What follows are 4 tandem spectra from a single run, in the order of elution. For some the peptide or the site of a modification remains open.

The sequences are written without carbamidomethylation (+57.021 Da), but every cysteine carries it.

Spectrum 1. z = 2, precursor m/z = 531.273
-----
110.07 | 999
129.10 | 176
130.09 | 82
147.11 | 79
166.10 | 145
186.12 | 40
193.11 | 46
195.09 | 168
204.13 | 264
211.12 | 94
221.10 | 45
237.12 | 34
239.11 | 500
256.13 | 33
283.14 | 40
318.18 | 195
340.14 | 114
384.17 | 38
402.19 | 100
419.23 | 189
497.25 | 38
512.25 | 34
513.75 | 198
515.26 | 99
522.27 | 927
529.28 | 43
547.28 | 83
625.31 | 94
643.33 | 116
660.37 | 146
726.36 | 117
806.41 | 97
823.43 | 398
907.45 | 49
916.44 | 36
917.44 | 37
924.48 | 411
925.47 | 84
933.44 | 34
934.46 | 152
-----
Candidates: {"HTYLQTNGK": "firm, 99%"}
Ion assignments: 147.11 [y1] | 204.13 [y2] | 318.18 [y3] | 419.23 [y4] | 547.28 [y5] | 660.37 [y6] | 823.43 [y7] | 924.48 [y8] | 239.11 [b2] | 515.26 [b4] | 643.33 [b5] | 129.10 [y1-H2O] | 130.09 [y1-NH3] | 186.12 [y2-H2O] | 529.28 [y5-H2O] | 806.41 [y7-NH3] | 907.45 [y8-NH3] | 221.10 [b2-H2O] | 384.17 [b3-H2O] | 497.25 [b4-H2O] | 625.31 [b5-H2O] | 726.36 [b6-H2O] | 211.12 [a2] | 522.27 [precursor-H2O++] | 110.07 [imm. H]

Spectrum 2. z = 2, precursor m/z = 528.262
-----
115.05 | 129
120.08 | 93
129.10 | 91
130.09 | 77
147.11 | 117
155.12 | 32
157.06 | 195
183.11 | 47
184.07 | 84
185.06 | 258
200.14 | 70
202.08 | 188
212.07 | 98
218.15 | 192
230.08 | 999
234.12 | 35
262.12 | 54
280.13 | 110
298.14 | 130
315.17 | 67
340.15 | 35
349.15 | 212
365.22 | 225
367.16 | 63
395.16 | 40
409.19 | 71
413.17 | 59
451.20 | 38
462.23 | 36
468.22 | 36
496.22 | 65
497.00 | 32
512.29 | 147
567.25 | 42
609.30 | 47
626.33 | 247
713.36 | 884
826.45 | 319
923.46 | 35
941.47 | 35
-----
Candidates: {"NN[Deamidated]ISNFFAK": "fair, 80%", "N[Deamidated]NISNFFAK": "speculative, 15%"}
Ion assignments for the first candidate: 147.11 [y1] | 218.15 [y2] | 365.22 [y3] | 512.29 [y4] | 626.33 [y5] | 713.36 [y6] | 826.45 [y7] | 941.47 [y8] | 230.08 [b2] | 129.10 [y1-H2O] | 130.09 [y1-NH3] | 200.14 [y2-H2O] | 609.30 [y5-NH3] | 923.46 [y8-H2O] | 462.23 [y8-H2O++] | 212.07 [b2-H2O] | 413.17 [b4-NH3] | 202.08 [a2] | 315.17 [a3] | 234.12 [NF-CO internal] | 262.12 [NF internal] | 349.15 [SNF internal] | 409.19 [NFF internal] | 496.22 [SNFF internal] | 120.08 [imm. F]

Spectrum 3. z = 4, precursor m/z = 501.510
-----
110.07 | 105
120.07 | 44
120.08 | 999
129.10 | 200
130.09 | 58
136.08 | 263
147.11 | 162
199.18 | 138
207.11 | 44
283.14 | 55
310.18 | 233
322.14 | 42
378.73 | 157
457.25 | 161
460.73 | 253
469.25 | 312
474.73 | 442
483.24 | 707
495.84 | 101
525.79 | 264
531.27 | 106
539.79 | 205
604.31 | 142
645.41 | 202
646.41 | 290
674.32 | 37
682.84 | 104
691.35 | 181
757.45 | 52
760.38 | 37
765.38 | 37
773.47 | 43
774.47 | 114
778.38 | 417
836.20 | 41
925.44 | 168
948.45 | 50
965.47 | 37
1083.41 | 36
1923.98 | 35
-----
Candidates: {"KEDADRIHIFSSFFYK": "good, 90%"}
Ion assignments: 147.11 [y1] | 310.18 [y2] | 457.25 [y3] | 604.31 [y4] | 691.35 [y5] | 778.38 [y6] | 925.44 [y7] | 965.47 [b8] | 483.24 [b8++] | 539.79 [b9++] | 129.10 [y1-H2O] | 130.09 [y1-NH3] | 674.32 [y5-NH3] | 948.45 [b8-NH3] | 474.73 [b8-NH3++] | 531.27 [b9-NH3++] | 765.38 [b13-NH3++] | 322.14 [FSS internal] | 110.07 [imm. H] | 120.08 [imm. F] | 136.08 [imm. Y]

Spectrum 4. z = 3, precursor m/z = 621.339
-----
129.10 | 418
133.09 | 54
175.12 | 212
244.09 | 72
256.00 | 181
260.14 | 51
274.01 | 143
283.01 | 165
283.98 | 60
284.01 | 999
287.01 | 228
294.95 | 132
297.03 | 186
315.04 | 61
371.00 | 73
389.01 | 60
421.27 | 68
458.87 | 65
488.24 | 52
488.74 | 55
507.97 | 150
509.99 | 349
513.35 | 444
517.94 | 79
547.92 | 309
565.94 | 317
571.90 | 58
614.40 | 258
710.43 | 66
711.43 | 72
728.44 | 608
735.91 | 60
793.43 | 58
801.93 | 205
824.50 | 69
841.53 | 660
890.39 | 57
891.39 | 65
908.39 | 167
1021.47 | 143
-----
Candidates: {"MKDQFGNSIINTPLKR": "good, 90%"}
Ion assignments: 175.12 [y1] | 513.35 [y4] | 614.40 [y5] | 728.44 [y6] | 841.53 [y7] | 421.27 [y7++] | 801.93 [y14++] | 260.14 [b2] | 908.39 [b8] | 1021.47 [b9] | 710.43 [y6-H2O] | 824.50 [y7-NH3] | 735.91 [y13-NH3++] | 890.39 [b8-H2O] | 244.09 [DQ internal]

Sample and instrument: Taxonomy: Homo sapiens. enzyme=trypsin. Method used for fragmentation: HCD.